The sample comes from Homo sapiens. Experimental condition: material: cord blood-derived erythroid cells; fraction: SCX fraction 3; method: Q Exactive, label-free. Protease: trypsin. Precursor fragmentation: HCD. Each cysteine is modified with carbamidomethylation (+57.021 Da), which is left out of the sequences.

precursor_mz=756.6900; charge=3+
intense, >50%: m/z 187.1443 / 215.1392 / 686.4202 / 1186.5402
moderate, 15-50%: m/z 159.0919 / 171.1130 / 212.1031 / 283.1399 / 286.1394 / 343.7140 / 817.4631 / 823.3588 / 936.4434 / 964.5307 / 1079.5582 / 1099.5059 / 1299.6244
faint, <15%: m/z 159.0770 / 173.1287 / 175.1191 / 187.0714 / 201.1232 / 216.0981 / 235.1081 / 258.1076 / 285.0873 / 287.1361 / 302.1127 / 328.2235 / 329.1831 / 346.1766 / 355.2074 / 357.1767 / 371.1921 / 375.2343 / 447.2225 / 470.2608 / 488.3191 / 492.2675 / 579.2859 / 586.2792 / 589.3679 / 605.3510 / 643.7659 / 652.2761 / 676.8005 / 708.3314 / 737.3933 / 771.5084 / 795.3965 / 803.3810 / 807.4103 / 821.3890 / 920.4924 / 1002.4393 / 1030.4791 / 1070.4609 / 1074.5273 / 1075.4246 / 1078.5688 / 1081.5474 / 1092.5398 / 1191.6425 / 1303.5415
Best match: WDETKGEDNIDFMPTILSR with an M+1 precursor (90%)
Formula: C99H151N25O34S | From protein: DNA replication licensing factor MCM5 (MCM5, P33992) | Species: Homo sapiens
Peak labels:
y1 175.1191
y3 375.2343
y4 488.3191
y5 589.3679
y6 686.4202
y6^2 343.7140
y7 817.4631
y8 964.5307
y9 1079.5582
b2 302.1127
b9 1075.4246
b11 1303.5415
b11^2 652.2761
b11-NH3^2 643.7659
int TIL 328.2235
imm. W 159.0919